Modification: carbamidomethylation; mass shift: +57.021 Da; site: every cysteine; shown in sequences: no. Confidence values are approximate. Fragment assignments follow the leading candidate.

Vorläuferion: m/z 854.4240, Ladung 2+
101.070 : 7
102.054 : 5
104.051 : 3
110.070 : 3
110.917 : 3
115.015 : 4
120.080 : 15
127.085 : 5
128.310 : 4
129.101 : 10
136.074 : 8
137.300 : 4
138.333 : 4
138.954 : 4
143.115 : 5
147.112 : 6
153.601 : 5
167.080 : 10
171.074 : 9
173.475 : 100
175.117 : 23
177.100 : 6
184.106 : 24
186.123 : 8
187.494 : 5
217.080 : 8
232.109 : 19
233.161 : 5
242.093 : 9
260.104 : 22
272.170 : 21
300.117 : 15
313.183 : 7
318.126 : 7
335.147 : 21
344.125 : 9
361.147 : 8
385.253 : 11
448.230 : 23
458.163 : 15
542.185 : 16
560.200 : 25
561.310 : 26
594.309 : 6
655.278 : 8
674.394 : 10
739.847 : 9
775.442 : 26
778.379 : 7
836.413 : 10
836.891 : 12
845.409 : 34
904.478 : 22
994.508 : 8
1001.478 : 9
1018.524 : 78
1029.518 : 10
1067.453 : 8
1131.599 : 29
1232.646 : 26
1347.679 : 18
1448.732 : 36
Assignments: {"a(1)": 101.070, "Imm-E": 102.054, "Imm-M": 104.051, "y(1)": 175.117, "TD internal": 217.080, "a(2)": 232.109, "b(2)-H2O": 242.093, "b(2)": 260.104, "y(2)-NH3": 318.126, "y(2)": 335.147, "b(3)-NH3": 344.125, "b(3)": 361.147, "y(3)": 448.230, "b(4)-H2O": 458.163, "b(5)-NH3": 560.200, "y(4)": 561.310, "y(5)": 674.394, "y(6)": 775.442, "precursor-H2O^2+": 845.409, "y(7)": 904.478, "y(8)": 1018.524, "y(9)": 1131.599, "y(10)": 1232.646, "y(11)": 1347.679, "y(12)": 1448.732}
Top hit: QMTDTINETILLCR (very high, 99%)
Mods: only the fixed ones
Chemical formula: C70H122N20O25S2
Monoisotopic mass: 1706.8331 Da
Share of listed intensity explained: 56%
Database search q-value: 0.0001
Residues the ladder does not order: Q1-M2

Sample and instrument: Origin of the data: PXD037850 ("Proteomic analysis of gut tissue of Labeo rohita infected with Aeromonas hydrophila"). Sample source (organism): Labeo rohita. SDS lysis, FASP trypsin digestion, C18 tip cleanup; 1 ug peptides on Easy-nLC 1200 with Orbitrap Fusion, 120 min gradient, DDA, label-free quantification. The sample: material: intestine tissue; treatment: vehicle (PBS injection); time: 48 hours post infection. The sample was digested using trypsin. Mass spectrometer Orbitrap Fusion, fragmentation HCD.